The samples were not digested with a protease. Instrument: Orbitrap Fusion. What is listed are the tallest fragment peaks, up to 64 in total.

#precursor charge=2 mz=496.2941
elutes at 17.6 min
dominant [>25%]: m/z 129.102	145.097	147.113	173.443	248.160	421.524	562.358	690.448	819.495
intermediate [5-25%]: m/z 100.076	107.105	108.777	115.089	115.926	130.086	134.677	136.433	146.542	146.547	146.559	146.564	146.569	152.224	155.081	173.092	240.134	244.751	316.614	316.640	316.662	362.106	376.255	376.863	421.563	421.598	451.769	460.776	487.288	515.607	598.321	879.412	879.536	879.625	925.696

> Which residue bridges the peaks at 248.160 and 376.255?
The gap equals 128.095 and corresponds to lysine (K), which has a residue mass of 128.095.

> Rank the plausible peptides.
ATEKSVKTK, probability 99%

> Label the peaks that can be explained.
y1: 147.113
y2: 248.160
y3: 376.255
y5: 562.358
y6: 690.448
y7: 819.495
y8 2+: 460.776
b2: 173.092
y1-H2O: 129.102
y1-NH3: 130.086
y8-H2O 2+: 451.769
b2-H2O: 155.081
b6-H2O: 598.321
a2: 145.097
prec-H2O 2+: 487.288

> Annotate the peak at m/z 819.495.
Peak at m/z 819.495, assigned y7: the last 7 residues (EKSVKTK), charge 1+.

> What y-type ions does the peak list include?
y1, y2, y3, y5, y6, y7 and y8.